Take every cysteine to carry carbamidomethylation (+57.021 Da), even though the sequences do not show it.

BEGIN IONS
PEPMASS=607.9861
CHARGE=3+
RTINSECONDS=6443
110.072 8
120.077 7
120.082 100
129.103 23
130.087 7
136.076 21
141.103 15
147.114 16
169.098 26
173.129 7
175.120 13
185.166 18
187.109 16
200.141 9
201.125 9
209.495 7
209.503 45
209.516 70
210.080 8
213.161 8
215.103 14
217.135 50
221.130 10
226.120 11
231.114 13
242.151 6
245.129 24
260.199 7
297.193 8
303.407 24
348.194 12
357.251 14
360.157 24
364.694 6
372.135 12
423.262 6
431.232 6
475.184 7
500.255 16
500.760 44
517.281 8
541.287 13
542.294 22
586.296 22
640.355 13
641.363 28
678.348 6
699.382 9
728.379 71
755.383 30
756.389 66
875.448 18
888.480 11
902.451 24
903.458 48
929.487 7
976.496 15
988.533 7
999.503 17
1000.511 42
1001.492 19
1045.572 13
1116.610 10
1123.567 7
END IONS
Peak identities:
y1: 147.114
y2: 260.199
y3: 357.251
y4: 517.281
y6: 728.379
y6^2+: 364.694
y7: 875.448
y8: 976.496
y9: 1123.567
b6: 586.296
b7: 699.382
y1-H2O: 129.103
y1-NH3: 130.087
y4-NH3: 500.255
b9-H2O: 929.487
int PNC: 372.135
imm(F): 120.082
Interpretation: TNKGNAIFTFPNCPIK [confident, 99%]
Chemical formula: C82H128N22O23S
Mass error: +6.7 ppm
Cleavages seen: 9 of 15
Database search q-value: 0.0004
Source protein: Sulfide:quinone oxidoreductase, mitochondrial (Sqor, Q9VZF6)
Residues: 187-202
Organism: Drosophila melanogaster
Precursor neutral mass: 1820.936 Da

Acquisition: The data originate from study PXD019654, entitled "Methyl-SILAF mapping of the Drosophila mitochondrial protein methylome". Material from Drosophila melanogaster was analysed. Digestion: trypsin. Fragmentation was done with HCD.